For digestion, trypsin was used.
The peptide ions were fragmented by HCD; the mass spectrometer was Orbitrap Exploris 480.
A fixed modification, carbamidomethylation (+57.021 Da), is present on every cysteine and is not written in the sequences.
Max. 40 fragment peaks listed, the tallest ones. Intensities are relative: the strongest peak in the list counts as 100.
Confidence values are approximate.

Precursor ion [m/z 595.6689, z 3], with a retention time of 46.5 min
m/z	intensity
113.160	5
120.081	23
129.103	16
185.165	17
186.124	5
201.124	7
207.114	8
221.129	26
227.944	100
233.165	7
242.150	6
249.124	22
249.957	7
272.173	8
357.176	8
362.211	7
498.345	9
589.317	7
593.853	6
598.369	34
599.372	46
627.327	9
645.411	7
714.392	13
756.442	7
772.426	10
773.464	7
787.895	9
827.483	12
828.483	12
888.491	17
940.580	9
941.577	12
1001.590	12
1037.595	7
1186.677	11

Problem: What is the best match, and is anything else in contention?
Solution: LQDIEGKIDQFIIPR
Est. probability: 0.99

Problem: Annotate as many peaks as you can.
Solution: 120.081 imm F, 242.150 b2, 272.173 y2, 357.176 b3, 498.345 y4, 593.853 y10(2+), 645.411 y5, 756.442 y6-17, 772.426 y13(2+), 773.464 y6, 888.491 y7, 1001.590 y8, 1186.677 y10

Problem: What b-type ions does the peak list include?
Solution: b2 and b3.

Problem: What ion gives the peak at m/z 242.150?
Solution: m/z 242.150 is b2: the first 2 residues (LQ), charge 1+.